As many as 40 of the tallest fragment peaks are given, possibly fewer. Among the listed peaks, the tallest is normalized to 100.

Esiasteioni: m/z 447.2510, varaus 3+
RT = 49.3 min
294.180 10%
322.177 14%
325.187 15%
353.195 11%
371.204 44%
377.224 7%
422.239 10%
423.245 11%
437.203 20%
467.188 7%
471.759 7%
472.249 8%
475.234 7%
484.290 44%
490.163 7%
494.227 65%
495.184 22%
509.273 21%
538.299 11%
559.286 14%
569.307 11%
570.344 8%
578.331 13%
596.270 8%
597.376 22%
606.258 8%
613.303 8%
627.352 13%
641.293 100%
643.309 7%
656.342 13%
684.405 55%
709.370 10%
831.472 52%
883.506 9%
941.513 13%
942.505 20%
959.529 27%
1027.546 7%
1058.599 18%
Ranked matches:
- SPPVQFSLLHSK 0.99
Monoisotopic mass: 1338.7296 Da | Precursor error: +1.2 ppm | Explained intensity: 54% | Cleavages seen: 8 of 11 | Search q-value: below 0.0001 | Protein: AP-2 complex subunit alpha-1 (AP2A1, O95782) | Location: 518-529 | Taxon: Homo sapiens | Observed mass: 1338.731 Da | Order not fixed by the main ion series: S1-P2, H10-K12
Identified fragments: internal-PPV = 294.180; internal-PVQ = 325.187; y3-H2O = 353.195; y3 = 371.204; internal-PPVQ = 422.239; y8-NH3^2+ = 471.759; y4 = 484.290; b5 = 509.273; internal-PVQFS = 559.286; internal-PPVQF = 569.307; y10^2+ = 578.331; y5 = 597.376; b6 = 656.342; y6 = 684.405; y7 = 831.472; y8-H2O = 941.513; y8-NH3 = 942.505; y8 = 959.529; y9 = 1058.599

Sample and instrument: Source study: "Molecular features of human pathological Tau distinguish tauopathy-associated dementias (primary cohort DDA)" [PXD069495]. organism=Homo sapiens. The sample: material: cerebral cortex; clinical group: chronic traumatic encephalopathy; extract: sarkosyl-insoluble fraction. The proteins underwent trypsin digestion. Instrument | timsTOF Pro.